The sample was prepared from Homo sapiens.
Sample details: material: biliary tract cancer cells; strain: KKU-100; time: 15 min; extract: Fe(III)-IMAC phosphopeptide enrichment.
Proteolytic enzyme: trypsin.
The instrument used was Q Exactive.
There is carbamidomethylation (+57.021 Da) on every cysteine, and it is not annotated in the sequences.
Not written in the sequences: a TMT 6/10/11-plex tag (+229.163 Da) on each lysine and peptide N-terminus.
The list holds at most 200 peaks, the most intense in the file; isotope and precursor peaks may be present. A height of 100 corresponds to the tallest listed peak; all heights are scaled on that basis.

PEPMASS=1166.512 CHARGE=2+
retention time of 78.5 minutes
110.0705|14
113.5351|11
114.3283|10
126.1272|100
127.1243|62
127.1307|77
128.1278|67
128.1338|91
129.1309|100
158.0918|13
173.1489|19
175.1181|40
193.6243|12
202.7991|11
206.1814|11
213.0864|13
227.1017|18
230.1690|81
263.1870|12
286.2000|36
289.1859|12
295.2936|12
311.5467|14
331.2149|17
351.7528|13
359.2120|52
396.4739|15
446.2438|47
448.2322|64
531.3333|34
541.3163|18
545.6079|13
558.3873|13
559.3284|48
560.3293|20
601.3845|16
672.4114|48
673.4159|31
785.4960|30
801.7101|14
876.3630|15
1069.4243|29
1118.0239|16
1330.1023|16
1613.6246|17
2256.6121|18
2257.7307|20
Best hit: ESLLLEDS(ph)EEEEGDLCR
ID confidence: highly likely, 90%
Theoretical neutral mass: 2331.0028 Da | Share of listed intensity explained: 71% | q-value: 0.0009 | Source protein: E3 ubiquitin-protein ligase MARCHF7 (MARCHF7, Q9H992) | Organism: Homo sapiens | Neutral mass: 2331.009 Da | Order taken from the database: E6-D14, L15-C16
Fragment assignments: reporter at 126.1272 | reporter at 127.1243 | reporter at 127.1307 | reporter at 128.1278 | reporter at 128.1338 | reporter at 129.1309 | y1-NH3 at 158.0918 | y1 at 175.1181 | intact tag at 230.1690 | a1 at 331.2149 | b1 at 359.2120 | b2 at 446.2438 | y3 at 448.2322 | a3 at 531.3333 | b3-H2O at 541.3163 | b3 at 559.3284 | b3 13C at 560.3293 | b4 at 672.4114 | b4 13C at 673.4159 | b5 at 785.4960